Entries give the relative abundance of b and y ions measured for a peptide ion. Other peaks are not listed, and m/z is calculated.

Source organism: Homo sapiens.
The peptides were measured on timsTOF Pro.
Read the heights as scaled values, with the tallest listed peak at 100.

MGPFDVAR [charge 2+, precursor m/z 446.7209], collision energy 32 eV
[345.2245, 69] y3
[460.2514, 100] y4
[607.3198, 98] y5
[704.3726, 74] y6
[761.3940, 67] y7

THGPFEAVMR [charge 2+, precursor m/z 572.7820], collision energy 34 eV
[306.1594, 90] y2
[669.2991, 95] b6
[752.3760, 51] y6
[849.4287, 100] y7
[906.4502, 59] y8

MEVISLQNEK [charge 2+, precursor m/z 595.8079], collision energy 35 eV
[261.0904, 72] b2
[360.1588, 64] b3
[390.1983, 66] y3
[518.2569, 100] y4
[631.3409, 49] y5
[718.3730, 95] y6
[831.4570, 53] y7
[930.5255, 87] y8
[1059.5681, 32] y9

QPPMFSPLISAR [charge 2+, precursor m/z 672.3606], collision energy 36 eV
[333.1881, 52] y3
[446.2722, 86] y4
[656.4090, 84] y6
[743.4410, 100] y7
[890.5094, 90] y8
[1021.5499, 51] y9
[1118.6027, 28] y10

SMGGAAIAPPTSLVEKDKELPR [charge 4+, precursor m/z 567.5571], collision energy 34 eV
[321.7003, 52] y5++
[404.1598, 26] b5
[475.1970, 51] b6
[507.7826, 53] y8++
[514.2984, 47] y4
[588.2810, 35] b7
[642.3933, 21] y5
[657.3748, 39] y11++
[659.3181, 22] b8
[707.8986, 53] y12++
[756.4250, 58] y13++
[757.4203, 55] y6
[804.9514, 100] y14++
[840.4700, 33] y15++
[885.5153, 40] y7
[897.0120, 43] y16++
[1014.5579, 32] y8
[1113.6262, 45] y9
[1226.7103, 12] y10

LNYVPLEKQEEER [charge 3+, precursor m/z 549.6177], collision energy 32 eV
[228.1343, 30] b2
[391.1976, 40] b3
[562.2467, 86] y4
[579.2935, 55] y9++
[690.3053, 33] y5
[818.4003, 100] y6
[947.4429, 34] y7
[1060.5270, 44] y8
[1157.5797, 24] y9

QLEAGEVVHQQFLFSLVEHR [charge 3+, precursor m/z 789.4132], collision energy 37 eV
[442.2296, 26] b4
[540.2889, 39] y4
[702.3751, 84] y11++
[740.3832, 35] b13++
[740.4050, 100] y6
[820.4388, 71] y13++
[887.4734, 51] y7
[963.5096, 72] b17++
[998.5236, 90] y17++
[1063.0449, 96] y18++
[1147.6259, 37] y9

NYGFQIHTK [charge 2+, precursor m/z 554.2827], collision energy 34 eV
[248.1605, 54] y2
[278.1135, 96] b2
[335.1350, 67] b3
[385.2194, 100] y3
[482.2034, 19] b4
[498.3035, 52] y4
[610.2620, 52] b5
[626.3621, 53] y5
[773.4305, 46] y6
[830.4519, 57] y7

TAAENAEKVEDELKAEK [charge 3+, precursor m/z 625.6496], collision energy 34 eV
[347.1925, 100] y3
[475.2875, 39] y4
[694.8670, 53] y12++
[751.8885, 80] y13++
[816.4098, 71] y14++
[832.4411, 33] y7
[851.9283, 89] y15++
[887.4469, 62] y16++
[914.4578, 50] b9
[961.4836, 28] y8
[1060.5521, 48] y9

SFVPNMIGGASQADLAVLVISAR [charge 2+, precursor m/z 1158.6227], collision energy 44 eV
[446.2722, 61] y4
[545.3406, 31] y5
[676.3123, 60] b6
[789.3964, 100] b7
[974.4764, 75] b10
[1056.6411, 24] y10
[1127.6783, 10] y11
[1255.7368, 93] y12
[1413.8060, 74] y14
[1470.8275, 62] y15
[1527.8489, 53] y16